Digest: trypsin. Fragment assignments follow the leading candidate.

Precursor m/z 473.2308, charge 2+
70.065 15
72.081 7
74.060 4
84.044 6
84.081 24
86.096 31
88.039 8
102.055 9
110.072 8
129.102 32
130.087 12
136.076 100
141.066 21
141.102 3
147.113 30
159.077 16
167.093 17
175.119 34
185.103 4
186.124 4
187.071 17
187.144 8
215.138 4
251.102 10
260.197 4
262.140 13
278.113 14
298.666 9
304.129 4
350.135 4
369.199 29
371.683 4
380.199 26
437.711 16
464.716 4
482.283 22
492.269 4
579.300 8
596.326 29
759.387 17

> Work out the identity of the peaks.
175.119 is y1+, 369.199 is y2+, 482.283 is y3+, 596.326 is y4+, 298.666 is y4++, 759.387 is y5+, 380.199 is y5++, 437.711 is y6++, 187.071 is b2+, 350.135 is b3+, 579.300 is y4-NH3+, 371.683 is y5-NH3++, 159.077 is a2+, 464.716 is prec-NH3++, 278.113 is YN internal, 86.096 is Imm-L/I, 88.039 is Imm-D, 110.072 is Imm-H, 136.076 is Imm-Y

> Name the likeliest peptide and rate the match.
ADYNIH(+57.02)R
Chance of being right: 0.90

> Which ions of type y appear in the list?
y1, y2, y3, y4, y5 and y6.

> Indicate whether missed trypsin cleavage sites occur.
Count: 0.

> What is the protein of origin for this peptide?
Iron-regulated outer membrane protein (FrpB) (A0A6F8EWG6, Helicobacter pylori), residues 745 to 751 (not unique: other genes encoding it, 1).